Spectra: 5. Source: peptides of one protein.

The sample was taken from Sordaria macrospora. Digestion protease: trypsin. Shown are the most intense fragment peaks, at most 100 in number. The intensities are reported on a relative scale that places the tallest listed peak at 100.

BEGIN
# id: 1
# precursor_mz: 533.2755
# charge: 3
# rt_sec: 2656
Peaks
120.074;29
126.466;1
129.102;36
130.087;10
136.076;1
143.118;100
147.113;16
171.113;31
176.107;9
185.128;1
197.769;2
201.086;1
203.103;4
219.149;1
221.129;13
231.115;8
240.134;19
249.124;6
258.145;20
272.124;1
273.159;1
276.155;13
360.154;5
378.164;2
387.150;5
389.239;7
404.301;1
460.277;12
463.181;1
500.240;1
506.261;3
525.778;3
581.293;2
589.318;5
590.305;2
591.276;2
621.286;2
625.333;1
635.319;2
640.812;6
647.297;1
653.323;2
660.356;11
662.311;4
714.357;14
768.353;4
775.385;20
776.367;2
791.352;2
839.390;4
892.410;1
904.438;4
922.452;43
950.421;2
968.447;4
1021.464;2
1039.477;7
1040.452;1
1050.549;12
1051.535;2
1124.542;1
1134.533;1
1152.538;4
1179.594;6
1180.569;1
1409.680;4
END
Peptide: AVFTEKFDAEAIEK (confident, 99%)
Fragment assignments:
- a2, 143.12
- y8, 922.45
- y1-H2O, 129.10
- b2, 171.11
- y2-H2O, 258.15
- y7, 775.39
- y1, 147.11
- y12++, 714.36
- int FT-CO, 221.13
- y2, 276.16
- y9, 1050.55
- y4, 460.28
- y6, 660.36
- y1-NH3, 130.09
- int FT-H2O, 231.12
- y3, 389.24
- y10, 1179.59
- int FT, 249.12
- int FTE-H2O, 360.15
- int DAEA, 387.15
- y5, 589.32
- y8-H2O, 904.44
- y12-H2O, 1409.68
- int FTEK, 506.26
- y9++, 525.78
- y10-H2O++, 581.29
- b12-NH3++, 653.32
- int FTE, 378.16
- y10++, 590.31
- int AI, 185.13
- int FDAE, 463.18
- int AE, 201.09
- int AEA, 272.12

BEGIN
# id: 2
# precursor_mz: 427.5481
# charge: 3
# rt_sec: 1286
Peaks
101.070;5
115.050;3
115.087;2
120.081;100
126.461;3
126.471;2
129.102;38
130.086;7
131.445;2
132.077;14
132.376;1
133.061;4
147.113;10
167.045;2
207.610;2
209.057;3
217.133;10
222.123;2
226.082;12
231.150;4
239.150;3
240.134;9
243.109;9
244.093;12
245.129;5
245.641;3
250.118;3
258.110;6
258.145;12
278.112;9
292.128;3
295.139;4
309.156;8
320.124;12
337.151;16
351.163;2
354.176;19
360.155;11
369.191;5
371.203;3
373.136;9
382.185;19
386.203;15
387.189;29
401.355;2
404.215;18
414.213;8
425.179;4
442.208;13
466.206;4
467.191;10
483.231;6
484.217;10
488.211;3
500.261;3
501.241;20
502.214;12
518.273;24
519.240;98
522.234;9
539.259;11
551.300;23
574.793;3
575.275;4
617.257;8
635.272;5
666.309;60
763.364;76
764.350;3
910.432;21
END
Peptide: NQKFPFDQEK (confident, 99%)
Fragment assignments:
- F immonium, 120.08
- y4, 519.24
- y6, 763.36
- y5, 666.31
- y1-H2O, 129.10
- y3-NH3, 387.19
- b4, 518.27
- y7, 910.43
- b4-NH3, 501.24
- y6++, 382.19
- b3-NH3, 354.18
- y3, 404.22
- y3-H2O, 386.20
- y2-H2O, 258.15
- y4-NH3, 502.21
- int DQ, 244.09
- b2-NH3, 226.08
- int PFD, 360.16
- y1, 147.11
- int FP-CO, 217.13
- b2, 243.11
- int DQE, 373.14
- int PFDQE, 617.26
- y1-NH3, 130.09
- int QE, 258.11
- Q immonium, 101.07
- int FP, 245.13
- y9-H2O++, 574.79
- int PFDQ, 488.21
- b3, 371.20
- b4-H2O, 500.26

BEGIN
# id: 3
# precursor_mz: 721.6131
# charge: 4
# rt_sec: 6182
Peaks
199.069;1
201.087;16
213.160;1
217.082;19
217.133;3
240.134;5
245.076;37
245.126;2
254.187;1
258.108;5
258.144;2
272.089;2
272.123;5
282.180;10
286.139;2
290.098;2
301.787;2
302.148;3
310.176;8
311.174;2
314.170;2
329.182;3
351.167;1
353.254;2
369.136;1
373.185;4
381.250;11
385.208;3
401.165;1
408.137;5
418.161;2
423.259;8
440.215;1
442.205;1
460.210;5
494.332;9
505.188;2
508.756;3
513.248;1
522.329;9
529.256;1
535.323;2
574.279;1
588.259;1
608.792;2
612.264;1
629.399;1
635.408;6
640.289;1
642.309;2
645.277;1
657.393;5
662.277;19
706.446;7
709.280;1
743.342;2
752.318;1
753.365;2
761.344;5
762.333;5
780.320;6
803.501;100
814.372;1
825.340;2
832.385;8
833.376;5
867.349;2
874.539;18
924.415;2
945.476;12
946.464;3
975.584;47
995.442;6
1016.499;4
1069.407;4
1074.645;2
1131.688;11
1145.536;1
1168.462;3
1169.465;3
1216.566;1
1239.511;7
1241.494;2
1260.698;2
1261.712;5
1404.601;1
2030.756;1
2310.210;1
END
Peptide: DEYPFGASSDVALAEAEGVTAPAIVLYK (confident, 99%)
Fragment assignments:
- y7, 803.50
- y9, 975.58
- b2, 245.08
- a2, 217.08
- y8, 874.54
- int AE, 201.09
- int PAIV, 381.25
- y11, 1131.69
- int PAI, 282.18
- int PAIVL, 494.33
- y4, 522.33
- y3, 423.26
- y2, 310.18
- y6, 706.45
- b12, 1239.51
- b7, 780.32
- y5, 635.41
- b3, 408.14
- int PAIVLY, 657.39
- int AEG, 258.11
- int APA, 240.13
- int AEA, 272.12
- int PFGA, 373.19
- b10, 1069.41
- int PF-CO, 217.13
- int GVTA, 329.18
- b11 isotope, 1169.47
- int PFG, 302.15
- b11, 1168.46
- int ALAE, 385.21
- b8, 867.35
- y12, 1260.70
- b4, 505.19
- y10, 1074.65
- int GVT, 258.14
- int DVA, 286.14
- int LAE, 314.17
- int PF, 245.13
- int SSD-H2O, 272.09
- int SSD, 290.10
- b6, 709.28
- int IV, 213.16
- int AEAE, 401.17
- a7, 752.32

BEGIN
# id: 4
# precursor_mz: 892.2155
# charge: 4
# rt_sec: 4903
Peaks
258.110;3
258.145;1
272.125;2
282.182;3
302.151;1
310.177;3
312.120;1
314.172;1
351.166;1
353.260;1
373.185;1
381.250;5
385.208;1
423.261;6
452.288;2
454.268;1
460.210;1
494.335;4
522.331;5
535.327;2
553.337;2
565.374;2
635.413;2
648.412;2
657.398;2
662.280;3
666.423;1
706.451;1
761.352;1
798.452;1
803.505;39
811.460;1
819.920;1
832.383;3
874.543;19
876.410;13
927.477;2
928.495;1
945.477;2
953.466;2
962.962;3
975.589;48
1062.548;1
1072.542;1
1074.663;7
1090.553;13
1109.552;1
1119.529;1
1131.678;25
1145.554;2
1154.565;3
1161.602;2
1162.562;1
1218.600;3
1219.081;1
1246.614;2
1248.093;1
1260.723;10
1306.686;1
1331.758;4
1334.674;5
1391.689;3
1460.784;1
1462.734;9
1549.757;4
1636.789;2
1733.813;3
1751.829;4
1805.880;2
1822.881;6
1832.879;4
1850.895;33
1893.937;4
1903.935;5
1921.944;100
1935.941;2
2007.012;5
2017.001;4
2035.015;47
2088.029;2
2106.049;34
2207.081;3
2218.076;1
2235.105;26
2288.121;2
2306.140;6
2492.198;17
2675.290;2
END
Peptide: VADKLRDEYPFGASSDVALAEAEGVTAPAIVLYK (confident, 99%)
Fragment assignments:
- b18, 1921.94
- y9, 975.59
- b19, 2035.02
- y7, 803.51
- b20, 2106.05
- b17, 1850.90
- b21, 2235.11
- y11, 1131.68
- y8, 874.54
- b24, 2492.20
- b16++, 876.41
- b9, 1090.55
- y12, 1260.72
- b13, 1462.73
- y10, 1074.66
- b22, 2306.14
- y3, 423.26
- a19, 2007.01
- y4, 522.33
- b18-H2O, 1903.94
- b11, 1334.67
- int PAIV, 381.25
- a18, 1893.94
- b19-H2O, 2017.00
- b14, 1549.76
- b16, 1751.83
- int PAIVL, 494.34
- b17-H2O, 1832.88
- y13, 1331.76
- int PAI, 282.18
- b16-H2O, 1733.81
- b12, 1391.69
- y2, 310.18
- int AEG, 258.11
- b26-NH3, 2675.29
- b24++, 1246.61
- b20-H2O, 2088.03
- y5, 635.41
- int PAIVLY, 657.40
- b15, 1636.79
- int AEA, 272.13
- b22-H2O, 2288.12
- int LAE, 314.17
- b7, 798.45
- int PFGA, 373.19
- y6, 706.45
- int ALAE, 385.21
- b9-H2O, 1072.54
- a3, 258.15
- a11, 1306.69
- b21-NH3, 2218.08
- int PFG, 302.15

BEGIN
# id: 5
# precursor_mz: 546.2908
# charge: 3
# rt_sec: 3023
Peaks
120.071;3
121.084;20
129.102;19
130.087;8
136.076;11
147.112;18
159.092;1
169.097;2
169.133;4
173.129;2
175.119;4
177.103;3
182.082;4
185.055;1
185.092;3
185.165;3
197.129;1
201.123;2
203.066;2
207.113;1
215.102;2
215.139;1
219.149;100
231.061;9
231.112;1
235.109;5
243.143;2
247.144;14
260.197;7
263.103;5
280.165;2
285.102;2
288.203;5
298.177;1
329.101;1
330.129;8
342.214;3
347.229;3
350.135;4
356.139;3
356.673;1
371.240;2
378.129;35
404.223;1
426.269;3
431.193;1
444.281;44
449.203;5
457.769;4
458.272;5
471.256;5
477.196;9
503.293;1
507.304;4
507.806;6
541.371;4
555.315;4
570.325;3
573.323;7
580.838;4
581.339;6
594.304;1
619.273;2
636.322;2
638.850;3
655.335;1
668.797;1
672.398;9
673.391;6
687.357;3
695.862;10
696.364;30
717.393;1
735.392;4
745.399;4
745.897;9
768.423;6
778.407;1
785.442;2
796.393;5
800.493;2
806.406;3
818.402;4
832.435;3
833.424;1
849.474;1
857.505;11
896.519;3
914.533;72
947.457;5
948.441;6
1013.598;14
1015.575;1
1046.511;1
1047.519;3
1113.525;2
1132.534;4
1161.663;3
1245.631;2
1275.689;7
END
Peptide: FVDDFVGGKVEPSIK (confident, 99%)
Fragment assignments:
- a2, 219.15
- y9, 914.53
- y4, 444.28
- int DDF, 378.13
- y1-H2O, 129.10
- y1, 147.11
- y10, 1013.60
- b2, 247.14
- y8, 857.51
- y13++, 695.86
- int DD, 231.06
- b4, 477.20
- y6, 672.40
- y1-NH3, 130.09
- int VDD, 330.13
- y2, 260.20
- y12, 1275.69
- y5, 573.32
- b9-NH3, 948.44
- b9-H2O, 947.46
- int DF, 263.10
- int DF-CO, 235.11
- a4, 449.20
- y5-H2O, 555.32
- y10++, 507.30
- y14++, 745.40
- y11++, 580.84
- y9++, 457.77
- y3, 347.23
- y4-H2O, 426.27
- y9-H2O, 896.52
- b10-NH3, 1047.52
- y13-NH3++, 687.36
- int PS, 185.09
- int VGGK, 342.21
- int SI-CO, 173.13
- int VD, 215.10
- int DD-CO, 203.07
- int GGK, 243.14
- int SI, 201.12
- int PSI-H2O, 280.17
- y7, 800.49
- int PSI, 298.18

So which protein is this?
Protein disulfide-isomerase (SMACR_00384, A0A8S8ZR77).

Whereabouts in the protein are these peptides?
VADKLRDEYPFGASSDVALAEAEGVTAPAIVLYK (167-200), DEYPFGASSDVALAEAEGVTAPAIVLYK (173-200), AVFTEKFDAEAIEK (207-220), NQKFPFDQEK (312-321), FVDDFVGGKVEPSIK (331-345).

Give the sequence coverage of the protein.
73 of 505 residues covered (14%).